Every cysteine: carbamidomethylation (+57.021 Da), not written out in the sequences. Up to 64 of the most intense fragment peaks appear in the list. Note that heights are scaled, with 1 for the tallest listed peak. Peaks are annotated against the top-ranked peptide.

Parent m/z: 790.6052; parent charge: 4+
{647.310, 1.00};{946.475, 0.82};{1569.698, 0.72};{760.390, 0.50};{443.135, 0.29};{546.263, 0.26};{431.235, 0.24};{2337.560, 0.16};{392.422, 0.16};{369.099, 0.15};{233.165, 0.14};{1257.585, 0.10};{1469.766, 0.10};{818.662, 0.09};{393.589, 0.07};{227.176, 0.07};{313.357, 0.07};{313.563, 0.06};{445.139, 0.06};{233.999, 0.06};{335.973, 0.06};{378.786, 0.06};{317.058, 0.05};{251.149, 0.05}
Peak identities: y3 +QQR 431.235, y4 +D 546.263, y5 +T 647.310, y6 +L 760.390, y7 +W 946.475, b2 +LI 227.176
Sequence: LIESQDFFQLMADCDDADVWLTDQQR
Posterior probability: 60%

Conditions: organism=Schistosoma mansoni. The sample: material: esophageal fragment; time: adult, 45 days after mouse infection. The digesting enzyme was trypsin.